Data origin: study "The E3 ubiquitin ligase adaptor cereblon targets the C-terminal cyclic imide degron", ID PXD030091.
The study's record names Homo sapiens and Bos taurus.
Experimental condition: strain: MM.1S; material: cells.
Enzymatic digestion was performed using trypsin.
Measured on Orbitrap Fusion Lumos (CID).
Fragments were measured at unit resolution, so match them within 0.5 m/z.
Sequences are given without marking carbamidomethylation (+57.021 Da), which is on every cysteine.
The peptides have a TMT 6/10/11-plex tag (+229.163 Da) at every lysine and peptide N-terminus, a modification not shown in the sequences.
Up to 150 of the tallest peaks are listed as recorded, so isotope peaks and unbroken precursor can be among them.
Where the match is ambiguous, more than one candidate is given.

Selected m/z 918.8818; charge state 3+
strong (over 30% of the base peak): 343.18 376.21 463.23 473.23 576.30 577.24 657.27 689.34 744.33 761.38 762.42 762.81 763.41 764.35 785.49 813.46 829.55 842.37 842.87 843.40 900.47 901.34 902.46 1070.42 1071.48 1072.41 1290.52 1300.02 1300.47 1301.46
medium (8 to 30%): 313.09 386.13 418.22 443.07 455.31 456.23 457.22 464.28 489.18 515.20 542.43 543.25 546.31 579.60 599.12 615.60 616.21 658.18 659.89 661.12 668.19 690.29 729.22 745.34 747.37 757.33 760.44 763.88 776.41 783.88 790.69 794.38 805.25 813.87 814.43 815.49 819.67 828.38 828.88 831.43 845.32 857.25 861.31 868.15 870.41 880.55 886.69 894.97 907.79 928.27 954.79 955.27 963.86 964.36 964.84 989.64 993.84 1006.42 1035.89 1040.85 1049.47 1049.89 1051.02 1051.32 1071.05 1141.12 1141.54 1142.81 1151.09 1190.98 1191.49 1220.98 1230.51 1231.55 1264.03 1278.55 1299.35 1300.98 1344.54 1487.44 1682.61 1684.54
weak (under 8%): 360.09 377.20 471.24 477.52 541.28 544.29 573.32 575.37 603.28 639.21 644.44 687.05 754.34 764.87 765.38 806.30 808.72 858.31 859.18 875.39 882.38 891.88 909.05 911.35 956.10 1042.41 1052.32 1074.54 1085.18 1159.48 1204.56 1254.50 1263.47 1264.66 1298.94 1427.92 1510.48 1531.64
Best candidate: SGPKPFSAPKPQTSPSPK, 0.99
Mods: only the fixed ones
Molecular formula: C115[13C]16H212N26[15N]4O33
Theoretical neutral mass: 2753.6251 Da
Error: -0.6 ppm
Matched intensity: 30%
Backbone bonds with an ion: 15 of 17
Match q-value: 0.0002
Protein: Adenylyl cyclase-associated protein 1 (CAP1, Q01518)
Taxon: Homo sapiens
Measured neutral mass: 2753.624 Da
Annotated peaks:
376.21: y1
377.20: y1+i
443.07: a3
463.23: b5(2+)
471.24: b3
473.23: y2
543.25: y3-NH3
544.29: y3-NH3+i
639.21: y4-H2O
657.27: y4
658.18: y4+i
744.33: y5
761.38: b16(3+)
763.41: y10(2+)
813.46: y17(3+)
828.38: b4
842.37: y12(2+)
843.40: b10(2+)
845.32: y6
882.38: b11-H2O(2+)
963.86: y14(2+)
1049.47: b14(2+)
1070.42: y8
1141.54: b16(2+) or b7-H2O
1142.81: y15(2+)
1159.48: b7
1190.98: y16(2+)
1230.51: b8
1231.55: b8+i
1427.92: y9